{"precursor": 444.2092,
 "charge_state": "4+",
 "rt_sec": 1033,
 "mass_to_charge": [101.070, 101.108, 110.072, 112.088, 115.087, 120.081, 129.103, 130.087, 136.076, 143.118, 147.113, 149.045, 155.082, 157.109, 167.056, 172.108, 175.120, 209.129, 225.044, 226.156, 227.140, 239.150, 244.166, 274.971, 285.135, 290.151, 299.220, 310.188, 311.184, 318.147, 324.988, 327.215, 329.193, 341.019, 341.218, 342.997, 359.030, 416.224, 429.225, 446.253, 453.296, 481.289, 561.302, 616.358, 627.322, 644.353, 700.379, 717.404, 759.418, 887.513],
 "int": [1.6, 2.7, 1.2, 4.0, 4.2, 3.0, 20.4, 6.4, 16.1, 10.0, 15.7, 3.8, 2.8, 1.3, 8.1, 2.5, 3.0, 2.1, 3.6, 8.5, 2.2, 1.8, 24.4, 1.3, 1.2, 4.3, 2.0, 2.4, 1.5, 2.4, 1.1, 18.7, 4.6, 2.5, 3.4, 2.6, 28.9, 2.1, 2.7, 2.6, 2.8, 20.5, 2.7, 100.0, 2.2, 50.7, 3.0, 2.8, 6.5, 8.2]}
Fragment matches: 175.120 y1+ +R | 329.193 y3+ +PG | 416.224 y4+ +S | 285.135 b2+ +FH | 157.109 y1-H2O+ | 311.184 y3-H2O+ | 101.070 imm. Q | 110.072 imm. H | 112.088 imm. R-NH3 | 120.081 imm. F
Peptide matches:
- FHREPGSTGQC[Carbamidomethyl]TSPGR | 90%
Mods: carbamidomethylation on C11 | Elemental formula: C72H112N26O25S | Mass error: +3.6 ppm | Backbone bonds with an ion: 4 of 15 | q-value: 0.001 | Protein: Large ribosomal subunit protein uL3 (rplC, A0AA87NT12) | Position in protein: 136-151 | Order not fixed by the main ion series: F1-H2, R3-T12, P14-G15

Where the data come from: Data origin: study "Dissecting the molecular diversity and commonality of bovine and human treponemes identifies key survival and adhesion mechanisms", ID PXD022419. The sample: material: cell pellet. The peptides come from proteins digested with trypsin. Recorded on Q Exactive.